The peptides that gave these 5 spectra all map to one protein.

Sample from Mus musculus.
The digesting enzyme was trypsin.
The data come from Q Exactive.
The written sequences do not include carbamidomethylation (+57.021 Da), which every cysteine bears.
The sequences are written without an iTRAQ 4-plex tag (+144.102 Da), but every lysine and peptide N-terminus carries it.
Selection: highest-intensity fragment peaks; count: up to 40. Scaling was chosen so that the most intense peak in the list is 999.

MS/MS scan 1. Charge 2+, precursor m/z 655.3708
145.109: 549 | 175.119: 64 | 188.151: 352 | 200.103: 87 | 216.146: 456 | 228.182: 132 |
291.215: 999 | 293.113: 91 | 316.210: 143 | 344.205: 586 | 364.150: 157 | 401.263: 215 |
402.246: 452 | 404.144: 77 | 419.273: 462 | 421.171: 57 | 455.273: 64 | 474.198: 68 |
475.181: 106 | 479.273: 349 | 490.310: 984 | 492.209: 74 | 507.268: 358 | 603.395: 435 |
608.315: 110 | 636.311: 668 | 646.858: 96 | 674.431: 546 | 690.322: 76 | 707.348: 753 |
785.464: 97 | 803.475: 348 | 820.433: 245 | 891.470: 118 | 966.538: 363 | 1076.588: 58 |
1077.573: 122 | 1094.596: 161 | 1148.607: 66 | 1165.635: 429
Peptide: AQYEALAQK
Estimated confidence: secure
Assigned peaks: {"291.22": "y(1)+", "419.27": "y(2)+", "490.31": "y(3)+", "603.40": "y(4)+", "674.43": "y(5)+", "803.48": "y(6)+", "966.54": "y(7)+", "1094.60": "y(8)+", "216.15": "b(1)+", "344.21": "b(2)+", "507.27": "b(3)+", "636.31": "b(4)+", "707.35": "b(5)+", "820.43": "b(6)+", "891.47": "b(7)+", "401.26": "y(2)-H2O+", "785.46": "y(6)-H2O+", "1076.59": "y(8)-H2O+", "1077.57": "y(8)-NH3+", "690.32": "b(5)-NH3+", "188.15": "a(1)+", "316.21": "a(2)+", "479.27": "a(3)+", "608.32": "a(4)+", "646.86": "precursor-NH3++", "200.10": "int. AQ", "293.11": "int. YE", "364.15": "int. YEA", "421.17": "int. QYE", "492.21": "int. QYEA", "145.11": "tag ion"}

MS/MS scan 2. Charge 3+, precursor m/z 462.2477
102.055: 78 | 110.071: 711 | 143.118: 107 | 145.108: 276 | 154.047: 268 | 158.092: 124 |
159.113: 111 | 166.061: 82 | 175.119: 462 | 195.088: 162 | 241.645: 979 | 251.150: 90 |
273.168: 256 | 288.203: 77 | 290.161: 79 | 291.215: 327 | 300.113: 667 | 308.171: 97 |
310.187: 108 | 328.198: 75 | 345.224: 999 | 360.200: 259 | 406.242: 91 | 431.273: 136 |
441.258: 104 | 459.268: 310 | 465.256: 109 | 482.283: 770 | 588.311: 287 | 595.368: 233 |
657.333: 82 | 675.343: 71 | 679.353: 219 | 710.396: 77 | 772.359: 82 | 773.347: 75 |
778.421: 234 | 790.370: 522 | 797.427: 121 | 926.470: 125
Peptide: QSVESDIHGLR
Estimated confidence: secure
Assigned peaks: {"175.12": "y(1)+", "288.20": "y(2)+", "345.22": "y(3)+", "482.28": "y(4)+", "241.65": "y(4)++", "595.37": "y(5)+", "710.40": "y(6)+", "797.43": "y(7)+", "926.47": "y(8)+", "273.17": "b(1)+", "360.20": "b(2)+", "459.27": "b(3)+", "588.31": "b(4)+", "675.34": "b(5)+", "790.37": "b(6)+", "158.09": "y(1)-NH3+", "328.20": "y(3)-NH3+", "465.26": "y(4)-NH3+", "441.26": "b(3)-H2O+", "657.33": "b(5)-H2O+", "772.36": "b(6)-H2O+", "773.35": "b(6)-NH3+", "431.27": "a(3)+", "195.09": "int. HG", "251.15": "int. IH", "308.17": "int. IHG", "102.06": "imm(E)", "110.07": "imm(H)", "145.11": "tag ion"}

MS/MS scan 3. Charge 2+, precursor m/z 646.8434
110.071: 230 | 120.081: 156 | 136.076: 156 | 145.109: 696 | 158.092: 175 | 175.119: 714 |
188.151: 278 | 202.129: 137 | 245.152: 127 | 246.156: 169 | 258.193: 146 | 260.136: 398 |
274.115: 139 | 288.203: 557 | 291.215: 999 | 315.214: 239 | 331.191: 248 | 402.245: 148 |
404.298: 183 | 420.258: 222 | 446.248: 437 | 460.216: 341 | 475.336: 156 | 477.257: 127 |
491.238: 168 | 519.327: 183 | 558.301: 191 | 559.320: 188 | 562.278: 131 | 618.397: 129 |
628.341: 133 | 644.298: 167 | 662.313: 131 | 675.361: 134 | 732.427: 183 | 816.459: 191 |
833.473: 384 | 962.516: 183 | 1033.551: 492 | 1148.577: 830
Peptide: DAETTLTELR
Estimated confidence: secure
Assigned peaks: {"175.12": "y(1)+", "288.20": "y(2)+", "732.43": "y(6)+", "833.47": "y(7)+", "962.52": "y(8)+", "1033.55": "y(9)+", "260.14": "b(1)+", "460.22": "b(3)+", "662.31": "b(5)+", "158.09": "y(1)-NH3+", "644.30": "b(5)-H2O+", "145.11": "tag ion"}

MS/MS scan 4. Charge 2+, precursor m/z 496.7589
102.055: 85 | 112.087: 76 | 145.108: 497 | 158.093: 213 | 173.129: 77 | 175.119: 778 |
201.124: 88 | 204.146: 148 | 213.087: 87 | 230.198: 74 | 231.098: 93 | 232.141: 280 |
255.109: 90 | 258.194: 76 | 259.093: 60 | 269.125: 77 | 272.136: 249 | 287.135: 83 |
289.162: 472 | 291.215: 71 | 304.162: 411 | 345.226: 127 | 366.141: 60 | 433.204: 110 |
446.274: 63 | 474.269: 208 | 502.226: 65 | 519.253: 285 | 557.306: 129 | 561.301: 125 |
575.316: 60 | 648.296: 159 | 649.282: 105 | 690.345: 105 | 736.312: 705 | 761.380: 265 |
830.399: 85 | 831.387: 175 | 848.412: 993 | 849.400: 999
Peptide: SLETENR
Estimated confidence: secure
Assigned peaks: {"175.12": "y(1)+", "289.16": "y(2)+", "519.25": "y(4)+", "648.30": "y(5)+", "761.38": "y(6)+", "232.14": "b(1)+", "345.23": "b(2)+", "474.27": "b(3)+", "575.32": "b(4)+", "158.09": "y(1)-NH3+", "272.14": "y(2)-NH3+", "502.23": "y(4)-NH3+", "557.31": "b(4)-H2O+", "204.15": "a(1)+", "446.27": "a(3)+", "102.06": "imm(E)", "112.09": "imm(R-NH3)", "145.11": "tag ion"}

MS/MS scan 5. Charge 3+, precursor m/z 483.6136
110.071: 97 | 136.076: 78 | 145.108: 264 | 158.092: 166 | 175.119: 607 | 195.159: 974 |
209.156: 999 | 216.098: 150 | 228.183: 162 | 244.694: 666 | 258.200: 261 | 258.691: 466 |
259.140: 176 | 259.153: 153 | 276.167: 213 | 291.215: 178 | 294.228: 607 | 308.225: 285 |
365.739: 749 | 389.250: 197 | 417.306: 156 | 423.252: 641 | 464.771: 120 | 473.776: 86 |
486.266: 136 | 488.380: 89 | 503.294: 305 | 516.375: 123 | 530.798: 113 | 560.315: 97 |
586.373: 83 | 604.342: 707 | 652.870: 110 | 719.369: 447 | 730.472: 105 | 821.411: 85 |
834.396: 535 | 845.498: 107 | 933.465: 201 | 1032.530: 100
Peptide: KVVDDTNITR
Estimated confidence: secure
Assigned peaks: {"175.12": "y(1)+", "276.17": "y(2)+", "389.25": "y(3)+", "503.29": "y(4)+", "604.34": "y(5)+", "719.37": "y(6)+", "834.40": "y(7)+", "933.47": "y(8)+", "1032.53": "y(9)+", "417.31": "b(1)+", "209.16": "b(1)++", "516.38": "b(2)+", "258.69": "b(2)++", "308.23": "b(3)++", "730.47": "b(4)+", "365.74": "b(4)++", "845.50": "b(5)+", "423.25": "b(5)++", "473.78": "b(6)++", "530.80": "b(7)++", "158.09": "y(1)-NH3+", "259.14": "y(2)-NH3+", "486.27": "y(4)-NH3+", "464.77": "b(6)-H2O++", "488.38": "a(2)+", "216.10": "int. TN", "145.11": "tag ion"}

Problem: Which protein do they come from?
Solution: Keratin, type I cytoskeletal 18 (Krt18, P05784).

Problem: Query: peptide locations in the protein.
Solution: SLETENR (92-98), QSVESDIHGLR (169-179), KVVDDTNITR (180-189), AQYEALAQK (247-255), DAETTLTELR (284-293).

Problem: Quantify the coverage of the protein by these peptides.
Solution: Of 423 residues, they cover 47 (11%).